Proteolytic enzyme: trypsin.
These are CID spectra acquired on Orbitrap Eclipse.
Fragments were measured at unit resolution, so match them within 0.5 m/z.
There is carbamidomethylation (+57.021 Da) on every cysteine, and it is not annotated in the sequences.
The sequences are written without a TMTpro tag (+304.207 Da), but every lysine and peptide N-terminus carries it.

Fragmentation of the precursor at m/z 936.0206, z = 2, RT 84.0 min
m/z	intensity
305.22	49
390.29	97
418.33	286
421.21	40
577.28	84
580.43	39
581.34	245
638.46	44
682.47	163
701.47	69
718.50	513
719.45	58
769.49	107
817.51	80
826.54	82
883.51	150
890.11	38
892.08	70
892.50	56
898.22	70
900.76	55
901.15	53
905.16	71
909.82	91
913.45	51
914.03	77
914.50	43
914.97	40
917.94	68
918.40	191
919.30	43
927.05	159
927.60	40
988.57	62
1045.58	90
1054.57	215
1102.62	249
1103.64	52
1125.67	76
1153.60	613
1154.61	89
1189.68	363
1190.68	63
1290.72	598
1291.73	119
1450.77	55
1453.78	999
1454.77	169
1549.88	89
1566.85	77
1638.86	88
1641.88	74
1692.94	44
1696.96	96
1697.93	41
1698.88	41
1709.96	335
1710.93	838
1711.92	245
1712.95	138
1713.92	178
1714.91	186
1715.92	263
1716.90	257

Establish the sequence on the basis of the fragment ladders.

Precursor record: m/z 936.0206 | charge 2+ | neutral mass 1870.027 Da.

y series read C-terminus first; origin at water plus a proton (19.018):
y 421.21: +402.19 = a gap, left open
y 718.50: +297.29 = a gap (could be C(+57.02) + H, in either order)
y 817.51: +99.01 = V
y 988.57: +171.06 = a gap (could be G + N, in either order)
y 1045.58: +57.01 = G
y 1102.62: +57.04 = G
y 1189.68: +87.06 = S
y 1290.72: +101.04 = T
y 1453.78: +163.06 = Y
What is left from the last y ion to MH+: 417.25 = L/I with the terminal +304.21

b series, N-terminal end first, starting from the mass of a proton (1.007):
b1 418.33: +417.32 = L/I with the terminal +304.21
b2 581.34: +163.01 = Y
b3 682.47: +101.13 = T
b4 769.49: +87.02 = S
b5 826.54: +57.05 = G
b6 883.51: +56.97 = G
b8 1054.57: +171.06 = a gap (could be G + N, in either order)
b9 1153.60: +99.03 = V
b 1450.77: +297.17 = a gap (could be C(+57.02) + H, in either order)
b 1549.88: +99.11 = V
b 1696.96: +147.08 = F
What is left from the last b ion to MH+ less water: 156.06 = R

These steps get as far as LYTSGG<171.06>V<297.17>VFR, leaving the gaps open. L stands for leucine or isoleucine, which have the same mass.

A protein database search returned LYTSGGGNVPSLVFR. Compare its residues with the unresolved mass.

- GN: calculated 171.064, observed 171.06
- PSL: calculated 297.169, observed 297.17
Its calculated mass is 1870.027 Da, and the precursor gives 1870.027.

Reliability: 99%
Fragment assignments: y2-NH3 305.22, a1 390.29, b1 418.33, y3 421.21, b2 581.34, b3 682.47, y6-NH3 701.47, y6 718.50, y6 iso1 719.45, b4 769.49, y7 817.51, b5 826.54, b6 883.51, y8-H2O 913.45, parent-H2O^2 927.05, y9 988.57, y10 1045.58, b8 1054.57, y11 1102.62, y11 iso1 1103.64, a9 1125.67, b9 1153.60, b9 iso1 1154.61, y12 1189.68, y12 iso1 1190.68, y13 1290.72, y13 iso1 1291.73, b12 1450.77, y14 1453.78, y14 iso1 1454.77, b13 1549.88, b14 1696.96, b14 iso1 1697.93